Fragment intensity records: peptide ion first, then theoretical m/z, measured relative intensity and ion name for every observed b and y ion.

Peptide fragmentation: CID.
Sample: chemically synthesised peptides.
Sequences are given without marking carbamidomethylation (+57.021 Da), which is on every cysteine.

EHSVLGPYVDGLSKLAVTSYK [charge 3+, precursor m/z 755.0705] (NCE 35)
267.109:5% (b2+)
310.176:1% (y2+)
312.161:1% (b6++)
354.141:2% (b3+)
360.687:1% (b7++)
391.226:1% (y7++)
397.208:2% (y3+)
442.219:1% (b8++)
453.209:2% (b4+)
455.274:1% (y8++)
498.256:4% (y4+)
549.267:4% (b10++)
555.332:1% (y10++)
566.293:7% (b5+)
577.777:1% (b11++)
583.843:11% (y11++)
597.324:3% (y5+)
623.315:2% (b6+)
634.320:1% (b12++)
641.356:3% (y12++)
668.361:4% (y6+)
677.836:1% (b13++)
720.367:1% (b7+)
741.883:1% (b14++)
772.422:1% (y14++)
781.445:4% (y7+)
798.425:1% (b15++)
820.948:16% (y15++)
833.944:1% (b16++)
849.459:100% (y16++)
883.431:2% (b8+)
883.478:2% (b17++)
906.001:81% (y17++)
909.540:2% (y8+)
955.535:27% (y18++)
977.518:1% (b19++)
982.499:1% (b9+)
996.572:3% (y9+)
999.051:74% (y19++)
1059.049:1% (b20++)
1067.581:1% (y20++)
1097.526:2% (b10+)
1109.656:1% (y10+)
1154.548:1% (b11+)
1166.678:2% (y11+)
1267.632:1% (b12+)
1281.705:1% (y12+)
1354.664:1% (b13+)
1380.773:1% (y13+)
1640.889:1% (y15+)
1697.911:1% (y16+)
1765.948:1% (b17+)

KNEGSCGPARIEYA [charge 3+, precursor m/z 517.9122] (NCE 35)
215.108:1% (b4++)
243.145:1% (b2+)
253.118:17% (y2+)
326.177:1% (y5++)
338.640:1% (b6++)
367.150:2% (b7++)
372.188:1% (b3+)
382.161:1% (y3+)
410.222:8% (y7++)
415.677:1% (b8++)
438.732:5% (y8++)
451.195:1% (b9++)
495.245:2% (y4+)
529.246:2% (b10++)
562.264:1% (y10++)
585.788:5% (b11++)
590.774:1% (y11++)
650.309:68% (b12++)
651.346:63% (y5+)
676.272:2% (b6+)
731.841:100% (b13++)
733.293:21% (b7+)
819.436:4% (y7+)
830.346:1% (b8+)
876.457:1% (y8+)
901.383:1% (b9+)
1036.488:1% (y9+)
1057.484:1% (b10+)
1123.520:1% (y10+)

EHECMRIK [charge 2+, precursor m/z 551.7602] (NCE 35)
260.197:11% (y2+)
267.109:38% (b2+)
354.188:13% (y5++)
396.151:28% (b3+)
416.298:44% (y3+)
422.165:28% (b6++)
478.707:85% (b7++)
487.239:100% (y7++)
547.338:8% (y4+)
556.182:4% (b4+)
687.223:8% (b5+)
707.369:40% (y5+)
836.412:51% (y6+)
843.324:24% (b6+)
956.408:23% (b7+)
973.471:11% (y7+)

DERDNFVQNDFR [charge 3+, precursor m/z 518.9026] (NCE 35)
175.119:1% (y1+)
201.093:1% (b3++)
219.111:1% (y3++)
245.077:1% (b2+)
258.606:1% (b4++)
276.132:2% (y4++)
322.187:8% (y2+)
340.162:22% (y5++)
389.696:26% (y6++)
401.178:1% (b3+)
437.214:6% (y3+)
438.696:63% (b7++)
463.230:3% (y7++)
502.725:29% (b8++)
551.257:35% (y4+)
559.747:4% (b9++)
577.765:1% (y9++)
617.260:7% (b10++)
630.248:3% (b5+)
655.815:2% (y10++)
679.316:100% (y5+)
690.794:1% (b11++)
720.337:1% (y11++)
777.316:36% (b6+)
778.384:22% (y6+)
876.385:11% (b7+)
1004.443:1% (b8+)

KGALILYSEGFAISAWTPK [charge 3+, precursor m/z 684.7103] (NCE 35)
242.168:1% (b5++)
244.166:9% (y2+)
257.161:1% (b3+)
266.150:1% (y4++)
345.184:42% (y6++)
345.213:42% (y3+)
370.245:3% (b4+)
401.727:8% (y7++)
437.245:3% (y8++)
483.329:6% (b5+)
488.279:2% (b9++)
516.790:2% (b10++)
531.293:23% (y4+)
539.290:4% (y10++)
590.324:9% (b11++)
596.413:7% (b6+)
602.330:26% (y5+)
625.843:50% (b12++)
647.327:11% (y12++)
689.362:3% (y6+)
725.901:14% (b14++)
728.859:4% (y13++)
759.476:10% (b7+)
761.419:18% (b15++)
785.401:7% (y14++)
802.446:43% (y7+)
841.943:6% (y15++)
846.508:7% (b8+)
854.459:100% (b16++)
873.483:12% (y8+)
898.485:6% (y16++)
953.509:23% (b18++)
975.551:5% (b9+)
1020.551:1% (y9+)
1032.572:4% (b10+)
1077.573:1% (y10+)
1179.641:4% (b11+)
1250.678:5% (b12+)
1363.762:1% (b13+)

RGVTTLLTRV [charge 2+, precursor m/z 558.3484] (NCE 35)
214.130:2% (b2+)
258.150:1% (b5++)
274.187:1% (y2+)
301.205:1% (y5++)
313.198:1% (b3+)
371.235:1% (b7++)
375.235:2% (y3+)
402.253:1% (y7++)
414.246:1% (b4+)
421.758:4% (b8++)
451.787:1% (y8++)
480.298:1% (y9++)
488.319:3% (y4+)
499.809:100% (b9++)
515.294:4% (b5+)
601.403:4% (y5+)
628.378:15% (b6+)
702.451:3% (y6+)
741.462:29% (b7+)
803.499:5% (y7+)
842.509:13% (b8+)
902.567:4% (y8+)
959.588:15% (y9+)
998.611:1% (b9+)

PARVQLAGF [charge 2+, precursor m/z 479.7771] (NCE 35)
166.086:41% (y1+)
169.097:1% (b2+)
223.108:63% (y2+)
276.666:14% (b5++)
294.145:16% (y3+)
325.198:14% (b3+)
333.208:27% (b6++)
368.727:68% (b7++)
395.732:1% (y7++)
397.238:43% (b8++)
407.229:21% (y4+)
424.267:9% (b4+)
431.251:1% (y8++)
535.287:4% (y5+)
552.325:48% (b5+)
634.356:3% (y6+)
665.409:66% (b6+)
736.446:100% (b7+)
790.457:6% (y7+)
793.468:38% (b8+)
861.494:4% (y8+)

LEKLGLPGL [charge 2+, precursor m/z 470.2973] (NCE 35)
132.102:1% (y1+)
189.123:2% (y2+)
243.134:29% (b2+)
271.171:1% (b5++)
286.176:100% (y3+)
349.234:1% (y7++)
371.229:8% (b3+)
376.239:4% (b7++)
399.260:13% (y4+)
404.750:14% (b8++)
413.755:8% (y8++)
456.282:7% (y5+)
484.313:12% (b4+)
541.334:11% (b5+)
569.366:13% (y6+)
654.419:86% (b6+)
697.461:81% (y7+)
751.471:2% (b7+)
808.493:8% (b8+)
826.503:11% (y8+)

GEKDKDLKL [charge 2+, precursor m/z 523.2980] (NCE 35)
187.071:1% (b2+)
215.600:1% (b4++)
260.197:5% (y2+)
315.166:1% (b3+)
337.161:1% (b6++)
373.281:22% (y3+)
393.703:10% (b7++)
430.193:18% (b4+)
430.266:18% (y7++)
457.751:100% (b8++)
488.308:3% (y4+)
494.787:1% (y8++)
558.288:2% (b5+)
616.403:4% (y5+)
673.315:21% (b6+)
731.430:5% (y6+)
786.399:16% (b7+)
859.525:2% (y7+)
914.494:1% (b8+)